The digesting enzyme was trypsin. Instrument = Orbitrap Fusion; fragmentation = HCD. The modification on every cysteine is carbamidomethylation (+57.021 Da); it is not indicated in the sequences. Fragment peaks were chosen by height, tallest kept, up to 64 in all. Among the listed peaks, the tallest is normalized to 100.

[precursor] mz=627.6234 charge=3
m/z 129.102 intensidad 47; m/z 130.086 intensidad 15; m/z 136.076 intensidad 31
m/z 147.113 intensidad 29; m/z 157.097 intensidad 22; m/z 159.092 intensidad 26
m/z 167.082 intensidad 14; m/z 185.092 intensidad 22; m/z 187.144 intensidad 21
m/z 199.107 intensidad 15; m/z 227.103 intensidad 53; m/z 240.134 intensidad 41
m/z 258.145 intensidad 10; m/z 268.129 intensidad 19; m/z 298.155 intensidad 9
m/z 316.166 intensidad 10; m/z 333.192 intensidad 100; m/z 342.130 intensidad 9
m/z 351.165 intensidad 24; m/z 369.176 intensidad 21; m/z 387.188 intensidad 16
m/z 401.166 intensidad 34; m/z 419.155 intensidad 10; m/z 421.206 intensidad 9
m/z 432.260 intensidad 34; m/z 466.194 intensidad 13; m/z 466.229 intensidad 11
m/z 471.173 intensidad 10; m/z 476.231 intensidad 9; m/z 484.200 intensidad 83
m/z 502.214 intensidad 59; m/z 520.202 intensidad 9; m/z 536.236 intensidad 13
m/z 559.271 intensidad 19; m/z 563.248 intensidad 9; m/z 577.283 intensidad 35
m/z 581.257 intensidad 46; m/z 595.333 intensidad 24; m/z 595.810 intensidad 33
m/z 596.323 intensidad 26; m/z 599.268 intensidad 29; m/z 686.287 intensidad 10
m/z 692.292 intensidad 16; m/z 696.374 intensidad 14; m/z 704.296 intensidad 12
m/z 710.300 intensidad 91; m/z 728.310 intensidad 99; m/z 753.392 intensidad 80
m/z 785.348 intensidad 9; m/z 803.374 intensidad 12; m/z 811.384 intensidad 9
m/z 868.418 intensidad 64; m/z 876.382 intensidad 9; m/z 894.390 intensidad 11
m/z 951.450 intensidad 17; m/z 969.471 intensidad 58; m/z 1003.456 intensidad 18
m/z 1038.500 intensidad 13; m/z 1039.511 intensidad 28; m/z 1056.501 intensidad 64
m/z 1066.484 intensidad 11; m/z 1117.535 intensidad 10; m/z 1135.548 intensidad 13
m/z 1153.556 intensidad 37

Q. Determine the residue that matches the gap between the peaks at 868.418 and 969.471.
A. Gap: 101.053 | Match: threonine (T) | Residue mass: 101.048

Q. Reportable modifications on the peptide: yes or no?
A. No modification to report.

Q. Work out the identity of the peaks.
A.
129.102: y1-H2O
130.086: y1-NH3
136.076: immonium Y
147.113: y1
159.092: immonium W
185.092: b3-H2O++
199.107: int PE-CO
227.103: int PE
240.134: b2-H2O
258.145: b2
316.166: y2-NH3
333.192: y2
342.130: int EDP
369.176: b3-H2O
387.188: b3
401.166: int PSTD
421.206: int GTYV
432.260: y3
471.173: int EDPE
476.231: y8-H2O++
484.200: b4-H2O
502.214: b4
577.283: y10++
581.257: b5-H2O
599.268: b5
696.374: y5
710.300: b6-H2O
728.310: b6
753.392: y6
868.418: y7
894.390: b8-H2O
951.450: y8-H2O
969.471: y8
1038.500: y9-H2O
1056.501: y9
1135.548: y10-H2O
1153.556: y10

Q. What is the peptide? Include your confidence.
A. EKEDPEPSTDGTYVWK
Conf.: 99%

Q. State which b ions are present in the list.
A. b2, b3, b4, b5 and b6.

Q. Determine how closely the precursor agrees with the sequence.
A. The calculated value is m/z 627.6231, and the resulting error is +0.4 ppm.

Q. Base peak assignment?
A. The peak at m/z 333.192 is y2: the last 2 residues (WK), charge 1+.